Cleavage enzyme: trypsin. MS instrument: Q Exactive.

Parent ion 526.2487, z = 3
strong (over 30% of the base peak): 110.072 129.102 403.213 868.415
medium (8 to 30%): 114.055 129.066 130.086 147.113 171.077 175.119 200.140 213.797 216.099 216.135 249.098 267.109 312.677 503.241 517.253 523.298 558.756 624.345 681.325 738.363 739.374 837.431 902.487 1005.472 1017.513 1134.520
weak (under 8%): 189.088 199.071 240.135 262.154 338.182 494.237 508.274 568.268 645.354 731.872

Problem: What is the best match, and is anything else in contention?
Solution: TNNIEHEDTGKYR, 0.99

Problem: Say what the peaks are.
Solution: y1 (175.119), y2 (338.182), y4 (523.298), y4^2 (262.154), y5 (624.345), y5^2 (312.677), y6 (739.374), y7 (868.415), y8 (1005.472), y8^2 (503.241), y9 (1134.520), y11^2 (681.325), b2 (216.099), y8-H2O^2 (494.237), y9-H2O^2 (558.756), b2-NH3 (199.071), internal EH-H2O (249.098), internal EH (267.109), imm. H (110.072)

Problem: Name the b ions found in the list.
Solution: b2.